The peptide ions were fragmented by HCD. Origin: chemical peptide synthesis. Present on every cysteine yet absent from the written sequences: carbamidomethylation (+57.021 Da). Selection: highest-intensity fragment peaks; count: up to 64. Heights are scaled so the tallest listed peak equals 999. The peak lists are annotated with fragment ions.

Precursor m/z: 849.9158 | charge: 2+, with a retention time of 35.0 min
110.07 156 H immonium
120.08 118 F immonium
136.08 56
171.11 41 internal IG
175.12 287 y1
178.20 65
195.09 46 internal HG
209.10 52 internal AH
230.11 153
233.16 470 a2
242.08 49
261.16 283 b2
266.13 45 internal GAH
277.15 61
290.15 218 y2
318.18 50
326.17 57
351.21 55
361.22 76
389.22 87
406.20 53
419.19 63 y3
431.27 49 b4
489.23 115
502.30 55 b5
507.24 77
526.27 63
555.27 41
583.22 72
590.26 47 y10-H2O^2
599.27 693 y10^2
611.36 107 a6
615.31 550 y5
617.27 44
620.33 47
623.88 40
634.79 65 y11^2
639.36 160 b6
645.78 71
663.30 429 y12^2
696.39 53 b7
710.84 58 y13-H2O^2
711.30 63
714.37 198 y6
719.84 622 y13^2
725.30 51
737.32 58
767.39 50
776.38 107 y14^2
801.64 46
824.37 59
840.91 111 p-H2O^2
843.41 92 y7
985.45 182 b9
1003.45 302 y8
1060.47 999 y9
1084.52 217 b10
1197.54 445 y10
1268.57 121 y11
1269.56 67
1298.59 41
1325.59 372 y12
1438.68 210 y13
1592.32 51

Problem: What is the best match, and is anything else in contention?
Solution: FIIGAHGCEVPVEDR
ID confidence: 99%

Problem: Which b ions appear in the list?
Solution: b2, b4, b5, b6, b7, b9 and b10.

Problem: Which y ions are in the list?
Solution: y1, y2, y3, y5, y6, y7, y8, y9, y10, y11, y12, y13 and y14.

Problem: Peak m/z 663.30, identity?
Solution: m/z 663.30 corresponds to y12^2, i.e. the last 12 residues (GAHGCEVPVEDR), charge 2+.